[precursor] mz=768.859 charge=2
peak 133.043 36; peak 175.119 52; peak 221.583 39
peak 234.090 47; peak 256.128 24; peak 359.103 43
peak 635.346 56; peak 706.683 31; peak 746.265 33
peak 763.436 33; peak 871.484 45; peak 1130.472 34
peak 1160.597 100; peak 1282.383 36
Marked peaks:
ion	m/z
a1	133.043
y1	175.119
a2	234.090
b3-H2O	359.103
y5	635.346
y6	763.436
y10	1160.597
What it could be:
1. C(cam)TDPDANKALFER	90%
Modified residues: carbamidomethylation on C1
Monoisotopic mass: 1535.7038 Da
Explained intensity: 60%
Protein match: Uncharacterized protein (LtaPh_2900400, A0A640KKK9)
Position in protein: 104-116
Order not fixed by the main ion series: C1-D3, P4-N7, A9-E12

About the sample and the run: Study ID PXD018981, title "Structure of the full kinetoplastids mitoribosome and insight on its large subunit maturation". Species listed for the study: Leishmania tarentolae and Trypanosoma cruzi cruzi. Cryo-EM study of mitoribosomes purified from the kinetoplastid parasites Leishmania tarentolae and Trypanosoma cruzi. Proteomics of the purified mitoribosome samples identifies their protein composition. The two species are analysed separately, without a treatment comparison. Peptides were produced with trypsin as the protease. The data come from Q Exactive.